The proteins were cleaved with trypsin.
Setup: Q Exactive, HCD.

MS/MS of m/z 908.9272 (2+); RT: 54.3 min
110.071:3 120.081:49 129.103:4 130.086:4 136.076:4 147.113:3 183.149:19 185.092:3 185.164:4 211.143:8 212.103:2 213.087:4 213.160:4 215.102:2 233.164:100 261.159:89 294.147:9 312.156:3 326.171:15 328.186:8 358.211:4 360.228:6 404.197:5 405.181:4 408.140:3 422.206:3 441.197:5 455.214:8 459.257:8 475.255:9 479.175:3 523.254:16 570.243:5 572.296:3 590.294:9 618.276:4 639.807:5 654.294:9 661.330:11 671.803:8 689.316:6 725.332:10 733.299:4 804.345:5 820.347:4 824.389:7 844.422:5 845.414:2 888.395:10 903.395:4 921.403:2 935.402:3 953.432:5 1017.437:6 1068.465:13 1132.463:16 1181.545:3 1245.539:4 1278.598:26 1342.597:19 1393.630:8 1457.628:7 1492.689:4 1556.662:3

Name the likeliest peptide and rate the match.
FLVDPIDEYAMTQM(+15.99)K [0.99]

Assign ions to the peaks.
| m/z | ion |
|---|---|
| 147.113 | y1 |
| 294.147 | y2 |
| 422.206 | y3 |
| 523.254 | y4 |
| 654.294 | y5 |
| 725.332 | y6 |
| 888.395 | y7 |
| 1017.437 | y8 |
| 1132.463 | y9 |
| 1245.539 | y10 |
| 1342.597 | y11 |
| 671.803 | y11(2+) |
| 1457.628 | y12 |
| 261.159 | b2 |
| 360.228 | b3 |
| 475.255 | b4 |
| 129.103 | y1-18 |
| 130.086 | y1-17 |
| 358.211 | y3-64 |
| 404.197 | y3-18 |
| 405.181 | y3-17 |
| 459.257 | y4-64 |
| 590.294 | y5-64 |
| 661.330 | y6-64 |
| 953.432 | y8-64 |
| 1068.465 | y9-64 |
| 1181.545 | y10-64 |
| 1278.598 | y11-64 |
| 639.807 | y11-64(2+) |
| 1393.630 | y12-64 |
| 1492.689 | y13-64 |
| 233.164 | a2 |
| 183.149 | int. PI-28 |
| 185.092 | int. DP-28 |
| 185.164 | int. LV-28 |
| 211.143 | int. PI |
| 213.087 | int. DP |
| 213.160 | int. LV |
| 215.102 | int. VD |
| 312.156 | int. VDP |
| 326.171 | int. DPI |
| 328.186 | int. LVD |
| 408.140 | int. DEY |
| 441.197 | int. DPID |
| 455.214 | int. PIDE |
| 479.175 | int. DEYA |
| 618.276 | int. PIDEY |
| 689.316 | int. PIDEYA |
| 120.081 | F immonium |
| 136.076 | Y immonium |